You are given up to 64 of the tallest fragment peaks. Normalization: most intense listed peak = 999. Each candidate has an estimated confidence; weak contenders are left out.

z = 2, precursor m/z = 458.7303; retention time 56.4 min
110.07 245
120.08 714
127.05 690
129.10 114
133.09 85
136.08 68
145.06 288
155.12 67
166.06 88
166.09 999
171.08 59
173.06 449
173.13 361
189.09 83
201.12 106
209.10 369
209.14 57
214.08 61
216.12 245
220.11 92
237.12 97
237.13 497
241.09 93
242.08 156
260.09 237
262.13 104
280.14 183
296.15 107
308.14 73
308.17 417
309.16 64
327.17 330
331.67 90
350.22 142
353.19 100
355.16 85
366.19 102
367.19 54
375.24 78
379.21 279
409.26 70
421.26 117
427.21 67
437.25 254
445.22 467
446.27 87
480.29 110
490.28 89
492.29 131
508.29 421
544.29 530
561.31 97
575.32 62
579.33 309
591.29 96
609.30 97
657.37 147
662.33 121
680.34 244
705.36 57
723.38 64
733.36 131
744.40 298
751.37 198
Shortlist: {"GDSLVHAAF": "99%"}
Chemical formula: C41H61N11O13
Precursor error: +1.1 ppm
Explained intensity: 68%
Source protein: Cytochrome b-c1 complex subunit 2, mitochondrial (UQCRC2, P22695)
Residues: 263-271
Organism: Homo sapiens
Observed mass: 915.446 Da
Peaks accounted for: imm. H = 110.07 | imm. F = 120.08 | a2 = 145.06 | y1 = 166.09 | b2 = 173.06 | int SL-CO = 173.13 | int SL = 201.12 | int HA = 209.10 | int VH-CO = 209.14 | y2 = 237.12 | int VH = 237.13 | b3-H2O = 242.08 | b3 = 260.09 | int HAA = 280.14 | b6-H2O(2+) = 296.15 | int VHA = 308.17 | b7-H2O(2+) = 331.67 | int LVH = 350.22 | b4-H2O = 355.16 | b8-H2O(2+) = 367.19 | int VHAA = 379.21 | int LVHA = 421.26 | y4-H2O = 427.21 | int SLVH = 437.25 | y4 = 445.22 | y5 = 544.29 | b6-H2O = 591.29 | b6 = 609.30 | y6 = 657.37 | b7-H2O = 662.33 | b7 = 680.34 | a8 = 723.38 | b8-H2O = 733.36 | y7 = 744.40 | b8 = 751.37

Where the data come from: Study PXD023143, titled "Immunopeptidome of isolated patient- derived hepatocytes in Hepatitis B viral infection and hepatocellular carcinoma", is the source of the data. The specimen is from Homo sapiens. No protease was used to prepare these peptides. Spectra from Orbitrap Fusion Lumos, fragmentation method HCD.